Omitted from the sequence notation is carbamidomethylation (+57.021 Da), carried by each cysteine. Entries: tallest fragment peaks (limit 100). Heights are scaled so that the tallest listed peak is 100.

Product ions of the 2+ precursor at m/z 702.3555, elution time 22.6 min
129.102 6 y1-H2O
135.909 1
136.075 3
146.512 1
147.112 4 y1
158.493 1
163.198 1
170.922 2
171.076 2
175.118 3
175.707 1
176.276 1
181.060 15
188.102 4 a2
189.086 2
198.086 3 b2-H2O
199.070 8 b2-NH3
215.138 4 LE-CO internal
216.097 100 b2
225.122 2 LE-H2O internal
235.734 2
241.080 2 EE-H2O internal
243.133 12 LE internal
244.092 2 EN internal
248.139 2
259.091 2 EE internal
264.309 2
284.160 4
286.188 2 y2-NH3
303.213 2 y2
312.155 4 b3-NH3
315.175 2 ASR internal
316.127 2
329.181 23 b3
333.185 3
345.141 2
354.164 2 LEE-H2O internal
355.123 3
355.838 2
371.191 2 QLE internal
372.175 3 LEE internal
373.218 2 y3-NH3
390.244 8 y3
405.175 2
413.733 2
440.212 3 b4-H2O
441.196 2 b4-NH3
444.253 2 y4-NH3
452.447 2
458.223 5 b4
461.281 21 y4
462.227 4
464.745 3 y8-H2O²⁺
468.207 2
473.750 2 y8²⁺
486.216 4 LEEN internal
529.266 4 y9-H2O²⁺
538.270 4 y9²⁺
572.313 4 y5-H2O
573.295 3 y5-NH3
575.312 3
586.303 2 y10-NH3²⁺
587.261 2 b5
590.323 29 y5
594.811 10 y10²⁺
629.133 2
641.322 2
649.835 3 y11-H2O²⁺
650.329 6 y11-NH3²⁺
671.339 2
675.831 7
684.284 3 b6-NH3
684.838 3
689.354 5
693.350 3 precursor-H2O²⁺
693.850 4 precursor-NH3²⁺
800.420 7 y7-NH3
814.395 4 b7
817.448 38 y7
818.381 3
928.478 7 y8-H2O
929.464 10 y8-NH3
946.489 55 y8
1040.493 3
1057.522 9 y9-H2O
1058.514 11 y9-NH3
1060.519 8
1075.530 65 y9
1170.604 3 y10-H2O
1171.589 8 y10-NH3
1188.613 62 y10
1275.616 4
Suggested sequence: SQLEENLEASRK (99%)
Mods: none
Formula: C57H98N18O23
Monoisotopic mass: 1402.7052 Da
Mass error: -6.2 ppm
Matched intensity: 84%
Protein match: oxoglutarate dehydrogenase (succinyl-transferring) (kgd, A5FKI2)
Organism: Flavobacterium johnsoniae
Precursor neutral mass: 1402.696 Da
Order not shown by the fragments: S1-Q2, N6-L7

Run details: Origin (species): Flavobacterium johnsoniae UW101. Experimental condition: strain: UW101; material: soluble fraction; extract: SDS-PAGE gel bands, trypsin digest. Digestion enzyme: trypsin. The peptides were measured on Orbitrap Fusion Lumos.